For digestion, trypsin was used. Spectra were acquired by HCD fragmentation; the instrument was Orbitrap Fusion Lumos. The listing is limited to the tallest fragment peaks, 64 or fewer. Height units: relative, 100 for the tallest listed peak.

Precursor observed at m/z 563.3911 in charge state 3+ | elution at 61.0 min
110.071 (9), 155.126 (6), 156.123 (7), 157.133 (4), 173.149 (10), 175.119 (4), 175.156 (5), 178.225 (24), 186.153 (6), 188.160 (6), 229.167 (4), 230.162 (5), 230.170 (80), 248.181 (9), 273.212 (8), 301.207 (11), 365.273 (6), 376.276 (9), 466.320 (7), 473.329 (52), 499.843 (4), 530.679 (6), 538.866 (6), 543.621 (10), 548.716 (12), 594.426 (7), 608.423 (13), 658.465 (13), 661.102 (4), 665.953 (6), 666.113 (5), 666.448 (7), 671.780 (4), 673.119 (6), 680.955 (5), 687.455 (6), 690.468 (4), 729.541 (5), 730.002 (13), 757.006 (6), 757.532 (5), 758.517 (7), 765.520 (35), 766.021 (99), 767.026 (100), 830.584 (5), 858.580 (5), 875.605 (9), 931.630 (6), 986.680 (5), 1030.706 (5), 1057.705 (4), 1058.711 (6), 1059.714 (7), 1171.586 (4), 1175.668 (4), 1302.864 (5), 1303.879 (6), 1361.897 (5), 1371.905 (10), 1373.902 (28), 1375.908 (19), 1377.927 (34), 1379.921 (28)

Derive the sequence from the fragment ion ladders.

A precursor at m/z 563.3911 with charge 3+ means a neutral mass of 1687.151 Da.

y series, read from the C-terminus, starting from water plus a proton (19.018):
y1 376.276: +357.258 = K(+229.16)
y2 473.329: +97.053 = P
y3 830.584: +357.255 = K(+229.16)
y4 931.630: +101.046 = T
y5 1030.706: +99.076 = V
Mass difference, last y ion to MH+: 657.45 = a gap (could be A + K(+229.16), after taking off the terminal +229.16, in either order)

Reading the b ions from the N-terminus, with a proton (1.007) as the start:
b1 301.207: +300.200 = A with the terminal +229.16
b2 658.465: +357.258 = K(+229.16)
b3 757.532: +99.067 = V
b4 858.580: +101.048 = T
From the last b ion to the whole peptide (MH+ - H2O): 811.57 = residues not identified by this step

So the match is [TMT6plex]-AK[TMT6plex]VTK[TMT6plex]PK[TMT6plex], and its mass works out to 1687.153 Da.

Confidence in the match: very strong
Labelled peaks: tag ion 230.17; a1 273.21; b1 301.21; y1 376.28; y4++ 466.32; y2 473.33; b5++ 608.42; b2 658.47; a3 729.54; b3 757.53; y3 830.58; b4 858.58; y4 931.63; y5 1030.71